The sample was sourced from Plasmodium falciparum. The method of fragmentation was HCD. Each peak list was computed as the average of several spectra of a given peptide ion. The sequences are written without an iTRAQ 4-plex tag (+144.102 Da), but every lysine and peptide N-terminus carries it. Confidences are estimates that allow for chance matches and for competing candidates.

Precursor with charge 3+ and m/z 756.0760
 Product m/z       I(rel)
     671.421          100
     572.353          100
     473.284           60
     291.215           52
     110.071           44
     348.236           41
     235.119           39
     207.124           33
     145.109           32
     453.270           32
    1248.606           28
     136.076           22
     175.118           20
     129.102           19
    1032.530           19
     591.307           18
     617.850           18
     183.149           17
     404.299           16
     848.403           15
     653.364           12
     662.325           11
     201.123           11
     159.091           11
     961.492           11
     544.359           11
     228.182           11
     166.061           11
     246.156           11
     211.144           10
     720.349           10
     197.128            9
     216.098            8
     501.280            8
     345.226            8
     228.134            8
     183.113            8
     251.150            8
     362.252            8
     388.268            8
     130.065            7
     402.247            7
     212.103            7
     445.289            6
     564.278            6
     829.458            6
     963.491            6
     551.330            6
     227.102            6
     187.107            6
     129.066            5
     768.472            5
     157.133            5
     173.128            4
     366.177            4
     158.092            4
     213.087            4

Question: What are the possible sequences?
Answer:
  TVQVVPHITDAIQEWVMR | high

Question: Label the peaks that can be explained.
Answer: 671.421 [b5], 572.353 [b4], 473.284 [b3], 110.071 [imm H], 235.119 [internal-PH], 207.124 [internal-PH-CO], 145.109 [whole tag], 453.270 [b7^2], 1248.606 [y10], 175.118 [y1], 1032.530 [y8], 591.307 [y4], 617.850 [b10^2], 848.403 [y6], 653.364 [b11^2], 159.091 [imm W], 961.492 [y7], 544.359 [a4], 246.156 [b1], 720.349 [y5], 197.128 [internal-VP], 345.226 [b2], 228.134 [internal-VQ], 251.150 [internal-HI], 445.289 [a3], 564.278 [internal-PHITD], 829.458 [b14-H2O^2], 551.330 [b9-H2O^2], 768.472 [b6], 158.092 [y1-NH3]

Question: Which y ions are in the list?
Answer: y1, y4, y5, y6, y7, y8 and y10.